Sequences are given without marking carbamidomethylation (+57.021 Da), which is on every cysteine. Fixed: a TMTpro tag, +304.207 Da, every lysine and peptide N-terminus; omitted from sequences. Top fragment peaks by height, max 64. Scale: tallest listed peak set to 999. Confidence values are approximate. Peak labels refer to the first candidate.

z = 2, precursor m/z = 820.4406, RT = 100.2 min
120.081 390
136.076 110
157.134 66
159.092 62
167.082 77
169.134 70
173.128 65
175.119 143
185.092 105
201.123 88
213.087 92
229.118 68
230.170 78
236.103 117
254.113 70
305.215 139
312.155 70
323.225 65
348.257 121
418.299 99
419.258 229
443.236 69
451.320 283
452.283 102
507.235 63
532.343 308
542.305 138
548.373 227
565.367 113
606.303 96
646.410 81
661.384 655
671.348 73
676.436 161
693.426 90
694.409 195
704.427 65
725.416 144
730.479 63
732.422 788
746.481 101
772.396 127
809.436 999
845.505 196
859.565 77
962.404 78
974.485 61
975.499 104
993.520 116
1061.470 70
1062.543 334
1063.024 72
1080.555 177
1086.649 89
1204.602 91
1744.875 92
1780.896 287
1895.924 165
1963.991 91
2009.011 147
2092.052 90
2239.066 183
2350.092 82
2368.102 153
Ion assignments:
m/z 120.081: imm F
m/z 305.215: intact tag
m/z 452.283: b1
m/z 565.367: b2
m/z 694.409: b3
m/z 809.436: b4
m/z 993.520: b6
m/z 1062.543: b7-H2O
m/z 1080.555: b7
Matches: {"FLEDPSSVETVI": "98%"}
Modifications: only the fixed ones; Theoretical neutral mass: 1638.8677 Da; Bond coverage: 6 of 11; From protein: ATP-binding cassette sub-family A member 7 (Abca7, Q7TNJ2); Position in protein: 2159-2170; Taxon: Rattus norvegicus; Precursor neutral mass: 1638.867 Da

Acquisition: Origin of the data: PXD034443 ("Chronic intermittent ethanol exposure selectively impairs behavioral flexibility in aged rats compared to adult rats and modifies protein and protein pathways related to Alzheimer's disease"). Sample: Rattus norvegicus. Sample conditions: material: hippocampus; time: aged (70 weeks old at start); tmt mix: ethanol gavage and water gavage rats; fraction: 18. Protein cleavage by trypsin. The mass spectrometer was Q Exactive HF.